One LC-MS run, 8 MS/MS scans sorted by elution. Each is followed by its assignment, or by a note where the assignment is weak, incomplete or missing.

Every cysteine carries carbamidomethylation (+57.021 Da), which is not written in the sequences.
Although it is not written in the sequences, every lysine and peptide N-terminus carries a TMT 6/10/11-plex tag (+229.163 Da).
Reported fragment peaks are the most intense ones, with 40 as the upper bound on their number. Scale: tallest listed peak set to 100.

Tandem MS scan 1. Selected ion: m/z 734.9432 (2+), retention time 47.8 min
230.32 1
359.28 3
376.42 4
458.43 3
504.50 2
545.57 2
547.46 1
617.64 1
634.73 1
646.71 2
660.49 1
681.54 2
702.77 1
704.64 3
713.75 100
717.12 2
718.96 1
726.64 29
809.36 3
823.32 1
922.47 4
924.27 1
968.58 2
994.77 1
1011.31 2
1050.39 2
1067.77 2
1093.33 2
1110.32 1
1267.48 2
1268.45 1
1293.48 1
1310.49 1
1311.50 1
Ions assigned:
376.42 y1
458.43 b2
Peptide call: EVLGDGVPPK
Conf.: 30%
Other contenders: none close

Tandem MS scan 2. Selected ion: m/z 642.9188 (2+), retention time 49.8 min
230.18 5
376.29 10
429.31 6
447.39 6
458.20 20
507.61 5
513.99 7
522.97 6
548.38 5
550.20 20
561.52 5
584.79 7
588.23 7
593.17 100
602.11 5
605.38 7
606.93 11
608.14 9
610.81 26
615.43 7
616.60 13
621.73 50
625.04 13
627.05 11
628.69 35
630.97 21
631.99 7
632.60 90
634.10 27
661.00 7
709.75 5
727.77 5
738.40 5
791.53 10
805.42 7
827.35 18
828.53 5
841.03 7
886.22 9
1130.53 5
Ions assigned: no assignments
Peptide call: no confident match

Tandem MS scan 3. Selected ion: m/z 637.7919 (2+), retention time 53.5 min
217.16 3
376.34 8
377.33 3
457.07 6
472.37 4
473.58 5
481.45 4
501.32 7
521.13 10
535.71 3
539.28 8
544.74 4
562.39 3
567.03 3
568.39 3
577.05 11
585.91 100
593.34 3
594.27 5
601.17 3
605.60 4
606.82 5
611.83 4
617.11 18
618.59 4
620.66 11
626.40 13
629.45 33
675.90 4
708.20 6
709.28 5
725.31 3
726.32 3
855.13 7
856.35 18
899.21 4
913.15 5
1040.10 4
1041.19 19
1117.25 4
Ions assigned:
567.03 y5
629.45 precursor-NH3^2
708.20 b4
855.13 b5
1040.10 b7
Peptide call: FSEDFGQES
Conf.: 75%
Other contenders: none close

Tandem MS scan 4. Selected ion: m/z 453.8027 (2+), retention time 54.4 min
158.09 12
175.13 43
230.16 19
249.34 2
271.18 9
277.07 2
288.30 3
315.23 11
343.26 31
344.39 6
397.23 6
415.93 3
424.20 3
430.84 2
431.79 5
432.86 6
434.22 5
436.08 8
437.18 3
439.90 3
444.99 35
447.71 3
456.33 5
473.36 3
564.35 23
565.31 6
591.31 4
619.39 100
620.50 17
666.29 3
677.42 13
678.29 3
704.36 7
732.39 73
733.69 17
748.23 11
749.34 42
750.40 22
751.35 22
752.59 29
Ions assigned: no assignments
Peptide call: unknown

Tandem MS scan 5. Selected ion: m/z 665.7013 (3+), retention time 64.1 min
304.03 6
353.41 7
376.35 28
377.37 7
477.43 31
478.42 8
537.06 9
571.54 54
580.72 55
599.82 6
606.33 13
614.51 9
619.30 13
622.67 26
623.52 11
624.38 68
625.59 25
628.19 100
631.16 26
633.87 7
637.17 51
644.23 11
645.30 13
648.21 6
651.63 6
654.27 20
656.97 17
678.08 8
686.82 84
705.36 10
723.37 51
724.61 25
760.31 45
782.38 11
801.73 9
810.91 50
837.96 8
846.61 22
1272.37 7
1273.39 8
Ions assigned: no assignments
Peptide call: no confident match

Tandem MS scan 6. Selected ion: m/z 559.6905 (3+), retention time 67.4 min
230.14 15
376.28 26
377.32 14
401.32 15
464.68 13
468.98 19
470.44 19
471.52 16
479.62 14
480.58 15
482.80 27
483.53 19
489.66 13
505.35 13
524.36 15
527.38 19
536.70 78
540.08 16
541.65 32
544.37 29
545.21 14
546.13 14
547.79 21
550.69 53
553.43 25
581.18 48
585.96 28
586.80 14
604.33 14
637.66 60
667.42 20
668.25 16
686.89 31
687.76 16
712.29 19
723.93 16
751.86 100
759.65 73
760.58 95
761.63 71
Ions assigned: no assignments
Peptide call: no confident match

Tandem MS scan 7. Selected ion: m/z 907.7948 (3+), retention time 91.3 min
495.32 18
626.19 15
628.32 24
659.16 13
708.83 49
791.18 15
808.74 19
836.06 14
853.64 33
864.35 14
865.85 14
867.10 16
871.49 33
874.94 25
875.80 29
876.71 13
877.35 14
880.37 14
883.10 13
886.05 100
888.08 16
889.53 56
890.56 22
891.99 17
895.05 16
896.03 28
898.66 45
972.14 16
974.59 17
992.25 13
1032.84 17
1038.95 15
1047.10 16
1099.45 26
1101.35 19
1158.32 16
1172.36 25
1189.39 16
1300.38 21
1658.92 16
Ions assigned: no assignments
Peptide call: unassigned

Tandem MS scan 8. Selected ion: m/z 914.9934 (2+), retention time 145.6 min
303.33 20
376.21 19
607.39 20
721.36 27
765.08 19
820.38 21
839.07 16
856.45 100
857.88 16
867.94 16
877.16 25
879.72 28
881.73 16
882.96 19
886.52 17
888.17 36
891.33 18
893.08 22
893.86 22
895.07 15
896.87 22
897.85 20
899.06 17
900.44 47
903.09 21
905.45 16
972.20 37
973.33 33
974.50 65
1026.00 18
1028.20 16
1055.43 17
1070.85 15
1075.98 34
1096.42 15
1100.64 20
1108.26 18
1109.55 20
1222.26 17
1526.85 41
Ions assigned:
303.33 y2 or a1
607.39 b3
721.36 b4
1526.85 b11
Peptide call: TYINPFVSFLDQR
Conf.: 30%
Other contenders: TYINPFVSFIDQR, 5%
Leucine and isoleucine cannot be told apart here.

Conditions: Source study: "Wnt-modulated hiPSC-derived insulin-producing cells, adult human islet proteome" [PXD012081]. The origin of the sample is Homo sapiens. Sample details: run type: fraction series; material: hiPSC-derived pancreatic endocrine cells and adult pancreatic islets (mixed in TMT pool); extract: basic pH reversed-phase peptide fraction. Proteins were digested with trypsin. Acquisition details: instrument Orbitrap Fusion, fragmentation CID. Fragment masses are of low resolution, good to about 0.5 m/z.